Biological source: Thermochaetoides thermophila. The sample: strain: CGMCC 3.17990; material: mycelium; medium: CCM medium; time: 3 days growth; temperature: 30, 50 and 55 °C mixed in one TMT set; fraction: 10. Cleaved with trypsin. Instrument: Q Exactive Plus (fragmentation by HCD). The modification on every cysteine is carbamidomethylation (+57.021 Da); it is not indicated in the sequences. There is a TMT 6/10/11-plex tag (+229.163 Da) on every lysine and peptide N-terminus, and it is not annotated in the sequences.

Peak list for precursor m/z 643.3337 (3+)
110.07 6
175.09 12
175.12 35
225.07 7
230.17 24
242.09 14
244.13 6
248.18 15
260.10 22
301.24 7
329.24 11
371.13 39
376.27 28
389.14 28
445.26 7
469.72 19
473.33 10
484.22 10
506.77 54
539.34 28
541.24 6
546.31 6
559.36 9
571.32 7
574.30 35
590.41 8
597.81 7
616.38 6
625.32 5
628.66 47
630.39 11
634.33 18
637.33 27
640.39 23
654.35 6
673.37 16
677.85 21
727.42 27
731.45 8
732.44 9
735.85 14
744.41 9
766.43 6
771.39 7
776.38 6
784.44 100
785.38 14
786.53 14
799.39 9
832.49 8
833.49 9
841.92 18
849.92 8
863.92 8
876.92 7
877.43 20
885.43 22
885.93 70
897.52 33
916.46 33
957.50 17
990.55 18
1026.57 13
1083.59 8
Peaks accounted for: y1+ 175.12; tag ion 230.17; b2+ 445.26; a3+ 546.31; y5+ 559.36; b3+ 574.30; y6+ 630.39; prec-H2O+++ 637.33; b4+ 673.37; y14++ 677.85; b5+ 744.41; y16++ 799.39; y8+ 832.49; y10+ 990.55
Candidate peptides:
  TNEVAGDGTTTATVLAR and a sodium ion in place of a proton (+21.982 Da), position not fixed by the fragments	fairly confident
Taxon: Chaetomium thermophilum